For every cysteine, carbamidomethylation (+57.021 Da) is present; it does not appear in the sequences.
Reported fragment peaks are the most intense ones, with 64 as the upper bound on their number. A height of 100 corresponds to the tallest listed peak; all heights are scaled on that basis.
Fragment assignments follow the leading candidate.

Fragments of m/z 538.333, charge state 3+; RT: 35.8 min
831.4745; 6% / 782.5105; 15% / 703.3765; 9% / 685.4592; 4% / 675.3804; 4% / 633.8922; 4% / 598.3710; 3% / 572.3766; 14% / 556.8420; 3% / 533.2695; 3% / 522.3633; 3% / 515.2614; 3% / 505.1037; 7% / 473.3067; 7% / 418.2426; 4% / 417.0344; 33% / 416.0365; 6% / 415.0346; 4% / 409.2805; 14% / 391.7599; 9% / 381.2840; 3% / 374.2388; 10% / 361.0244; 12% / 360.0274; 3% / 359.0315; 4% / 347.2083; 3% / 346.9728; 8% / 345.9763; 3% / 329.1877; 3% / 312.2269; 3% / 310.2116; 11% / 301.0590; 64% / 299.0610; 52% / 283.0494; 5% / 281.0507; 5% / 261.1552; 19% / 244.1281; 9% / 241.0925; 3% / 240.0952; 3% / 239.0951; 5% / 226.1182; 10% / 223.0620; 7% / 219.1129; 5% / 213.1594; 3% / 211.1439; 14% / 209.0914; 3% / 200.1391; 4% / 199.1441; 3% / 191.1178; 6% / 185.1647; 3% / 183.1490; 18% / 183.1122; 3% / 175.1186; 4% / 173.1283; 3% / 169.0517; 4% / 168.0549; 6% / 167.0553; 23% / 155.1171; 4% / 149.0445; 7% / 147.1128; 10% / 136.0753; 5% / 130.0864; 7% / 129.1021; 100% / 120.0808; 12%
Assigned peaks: 147.11: y1, 261.16: y2, 374.24: y3, 473.31: y4, 572.38: y5, 685.46: y6, 782.51: y7, 391.76: y7²⁺, 598.37: y11²⁺, 633.89: y12²⁺, 200.14: b2, 347.21: b3, 418.24: b4, 533.27: b5, 703.38: b7, 831.47: b8, 129.10: y1-H2O, 130.09: y1-NH3, 244.13: y2-NH3, 183.11: b2-NH3, 515.26: b5-H2O, 675.38: a7, 310.21: internal-PIV, 312.23: internal-IVV, 409.28: internal-PIVV, 522.36: internal-PIVVI, 120.08: immonium F
Plausible peptides: {"KAFAN(deam)GLKPIVVINK": "98%"}
Calculated monoisotopic mass: 1611.9712 Da
Matched intensity: 45%
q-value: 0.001

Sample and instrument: Proteins were subjected to digestion with trypsin. Fragment spectra were generated by HCD and measured on Q Exactive.